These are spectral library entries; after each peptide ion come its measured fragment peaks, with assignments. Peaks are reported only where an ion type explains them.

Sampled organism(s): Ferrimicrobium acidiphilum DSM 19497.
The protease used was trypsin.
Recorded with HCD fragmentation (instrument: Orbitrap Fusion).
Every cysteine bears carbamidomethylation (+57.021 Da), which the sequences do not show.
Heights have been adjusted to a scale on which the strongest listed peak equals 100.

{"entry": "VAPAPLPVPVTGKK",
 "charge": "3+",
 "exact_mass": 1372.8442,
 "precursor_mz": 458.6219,
 "moz": [629.40, 825.52, 315.20, 379.23, 518.33, 143.12, 476.29, 575.36, 171.11, 433.28, 549.34, 1035.66, 183.15, 413.26, 211.14, 169.10, 602.38, 169.13, 532.35, 141.10, 197.13, 266.15, 483.29, 407.26, 553.85, 401.92, 728.47, 938.60, 306.20, 287.17, 436.26, 129.10, 339.20, 332.23, 611.39],
 "intensity": [100, 69, 44, 39, 24, 24, 19, 17, 17, 16, 16, 16, 15, 14, 14, 13, 12, 9, 9, 8, 8, 6, 6, 6, 5, 5, 4, 4, 4, 4, 4, 3, 3, 3, 3],
 "label": ["y_6", "y_8", "y_6^2", "int PAPL", "y_10^2", "a_2", "int PAPLP", "int PAPLPV", "b_2", "y_4", "b_6", "y_10", "int PL-CO", "y_8^2", "int PL", "int AP", "y_12^2", "int PV-CO", "y_5", "int AP-CO", "int PV", "int PAP", "int PVTGK", "int PLPV", "y_11^2", "y_12^3", "y_7", "y_9", "y_6-H2O^2", "int TGK", "b_5", "y_1-H2O", "b_4", "y_3", "y_6-H2O"]}
Match confidence: confident, 99%

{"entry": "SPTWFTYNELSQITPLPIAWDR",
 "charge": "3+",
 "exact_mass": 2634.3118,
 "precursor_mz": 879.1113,
 "moz": [967.54, 1068.58, 757.40, 1126.48, 1181.67, 1239.57, 1454.66, 379.20, 534.80, 1308.59, 619.29, 997.44, 1436.65, 1396.76, 216.10, 547.26, 484.27, 883.40, 183.15, 720.34, 211.14, 870.48, 1326.60, 472.22, 1108.48, 865.39, 430.23, 454.21],
 "intensity": [100, 51, 31, 23, 12, 10, 8, 6, 6, 5, 5, 5, 5, 5, 5, 4, 4, 4, 4, 4, 4, 3, 3, 3, 3, 3, 3, 2],
 "label": ["y_8", "y_9", "y_6", "b_9", "y_10", "b_10", "b_12", "y_6^2", "y_9^2", "b_11-H2O", "b_5", "b_8", "b_12-H2O", "y_12", "int SQ", "y_4", "y_8^2", "b_7", "int PL-CO", "b_6", "int PL", "y_7", "b_11", "b_4", "b_9-H2O", "b_7-H2O", "int SQIT", "b_4-H2O"]}
Match confidence: fairly confident, 95%

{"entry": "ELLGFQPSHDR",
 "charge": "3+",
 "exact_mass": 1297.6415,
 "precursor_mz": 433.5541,
 "moz": [611.29, 120.08, 215.14, 361.67, 472.22, 361.17, 177.10, 175.12, 306.15, 205.10, 514.24, 739.35, 225.12, 722.32, 243.13, 528.77, 338.20],
 "intensity": [100, 33, 23, 22, 22, 15, 14, 10, 10, 10, 7, 7, 5, 5, 5, 5, 4],
 "label": ["y_5", "Imm-F", "a_2", "y_6-NH3^2", "y_8^2", "y_6-H2O^2", "int GF-CO", "y_1", "y_5^2", "int GF", "y_4", "y_6", "b_2-H2O", "y_6-NH3", "b_2", "y_9^2", "b_3-H2O"]}
Match confidence: confident, 99%